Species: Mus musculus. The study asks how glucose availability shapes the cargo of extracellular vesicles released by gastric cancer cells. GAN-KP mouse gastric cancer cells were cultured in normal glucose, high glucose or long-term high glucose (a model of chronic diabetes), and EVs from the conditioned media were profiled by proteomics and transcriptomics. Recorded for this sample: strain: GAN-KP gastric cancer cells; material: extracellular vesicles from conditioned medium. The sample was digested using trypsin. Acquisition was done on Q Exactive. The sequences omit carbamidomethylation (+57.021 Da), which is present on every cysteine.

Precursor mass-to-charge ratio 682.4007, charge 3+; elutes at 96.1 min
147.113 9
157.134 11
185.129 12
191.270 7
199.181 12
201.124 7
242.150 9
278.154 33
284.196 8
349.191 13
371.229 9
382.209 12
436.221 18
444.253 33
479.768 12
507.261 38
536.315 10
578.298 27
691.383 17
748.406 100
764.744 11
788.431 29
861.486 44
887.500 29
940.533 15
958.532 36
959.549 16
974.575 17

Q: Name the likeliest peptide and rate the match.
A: IAAQGFTVVAILLGLAASAMK (99%)

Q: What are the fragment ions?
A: y1 at 147.113 | a2 at 157.134 | b2 at 185.129 | internal TV at 201.124 | internal GLA at 242.150 | y2 at 278.154 | internal VAI at 284.196 | y3 at 349.191 | internal TVVA at 371.229 | y4 at 436.221 | y5 at 507.261 | y6 at 578.298 | y7 at 691.383 | y8 at 748.406 | b8 at 788.431 | y9 at 861.486 | b9 at 887.500 | b10-H2O at 940.533 | b10 at 958.532 | y10 at 974.575